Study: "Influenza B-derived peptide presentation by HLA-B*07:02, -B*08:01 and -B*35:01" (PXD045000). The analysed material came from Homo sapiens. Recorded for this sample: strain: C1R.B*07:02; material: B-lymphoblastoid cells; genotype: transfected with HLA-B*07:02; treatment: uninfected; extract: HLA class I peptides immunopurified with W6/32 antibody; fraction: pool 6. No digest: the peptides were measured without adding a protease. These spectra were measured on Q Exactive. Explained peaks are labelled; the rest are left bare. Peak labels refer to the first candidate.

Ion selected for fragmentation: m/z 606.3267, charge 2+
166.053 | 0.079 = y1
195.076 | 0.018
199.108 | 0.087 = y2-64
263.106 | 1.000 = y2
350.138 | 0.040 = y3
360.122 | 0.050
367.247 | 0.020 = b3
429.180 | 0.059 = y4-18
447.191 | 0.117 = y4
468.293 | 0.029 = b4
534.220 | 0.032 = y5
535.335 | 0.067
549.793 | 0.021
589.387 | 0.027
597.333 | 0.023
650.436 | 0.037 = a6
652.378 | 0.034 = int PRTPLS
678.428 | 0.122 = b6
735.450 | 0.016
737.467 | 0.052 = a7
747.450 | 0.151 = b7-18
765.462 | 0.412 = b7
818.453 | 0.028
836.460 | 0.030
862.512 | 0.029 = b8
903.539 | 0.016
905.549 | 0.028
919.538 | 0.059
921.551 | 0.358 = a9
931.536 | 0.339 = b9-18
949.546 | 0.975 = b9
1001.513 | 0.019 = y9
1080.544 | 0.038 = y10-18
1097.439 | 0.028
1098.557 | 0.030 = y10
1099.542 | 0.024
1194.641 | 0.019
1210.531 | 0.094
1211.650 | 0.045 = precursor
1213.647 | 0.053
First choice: IPRTPLSPSPM(+15.99), firm, 99%
Mods: oxidation on M11
Formula: C53H90N14O16S
Calculated mass: 1210.6380 Da
Error: +0.7 ppm
Cleavages seen: 9 of 10
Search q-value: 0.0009
Protein match: Cytospin-A (SPECC1L, Q69YQ0)
Position in protein: 862-872
Observed mass: 1210.639 Da
Order not shown by the fragments: P5-L6